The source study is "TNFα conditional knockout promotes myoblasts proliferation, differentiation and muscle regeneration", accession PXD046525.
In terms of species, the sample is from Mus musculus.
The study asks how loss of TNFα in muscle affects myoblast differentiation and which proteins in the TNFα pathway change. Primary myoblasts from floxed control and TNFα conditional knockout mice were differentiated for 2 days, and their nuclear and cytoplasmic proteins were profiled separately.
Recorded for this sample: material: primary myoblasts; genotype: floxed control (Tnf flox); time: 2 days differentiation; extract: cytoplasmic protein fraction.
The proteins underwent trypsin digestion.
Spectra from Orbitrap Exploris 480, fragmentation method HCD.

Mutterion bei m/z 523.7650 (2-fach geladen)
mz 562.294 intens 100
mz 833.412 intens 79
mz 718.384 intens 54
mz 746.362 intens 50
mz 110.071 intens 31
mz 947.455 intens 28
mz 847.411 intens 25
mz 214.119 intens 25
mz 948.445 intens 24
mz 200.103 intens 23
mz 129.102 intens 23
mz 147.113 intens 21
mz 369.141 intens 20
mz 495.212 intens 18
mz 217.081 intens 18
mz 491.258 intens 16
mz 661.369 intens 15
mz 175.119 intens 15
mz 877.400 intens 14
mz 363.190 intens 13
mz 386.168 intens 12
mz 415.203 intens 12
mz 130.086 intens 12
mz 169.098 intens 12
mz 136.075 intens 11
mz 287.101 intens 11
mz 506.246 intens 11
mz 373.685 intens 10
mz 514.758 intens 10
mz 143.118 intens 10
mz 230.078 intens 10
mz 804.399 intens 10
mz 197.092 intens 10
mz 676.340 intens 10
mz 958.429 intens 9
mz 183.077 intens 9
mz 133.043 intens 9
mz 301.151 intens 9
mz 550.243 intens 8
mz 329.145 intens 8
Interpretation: VNDGVAQSTR 99%
Modified residues: none; Theoretical neutral mass: 1045.5152 Da; Precursor error: +0.2 ppm; Matched intensity: 55%; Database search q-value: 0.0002; Protein match: Triosephosphate isomerase (Tpi1, P17751); Organism: Mus musculus; Precursor neutral mass: 1045.515 Da; Order not fixed by the main ion series: Q7-T9
Assigned peaks: 175.119: y1, 197.092: b2-NH3, 200.103: int AQ, 214.119: b2, 230.078: int ND, 287.101: int NDG, 301.151: a3, 329.145: b3, 369.141: b4-NH3, 386.168: b4, 491.258: y4, 514.758: p-H2O 2+, 562.294: y5, 661.369: y6, 718.384: y7, 833.412: y8, 947.455: y9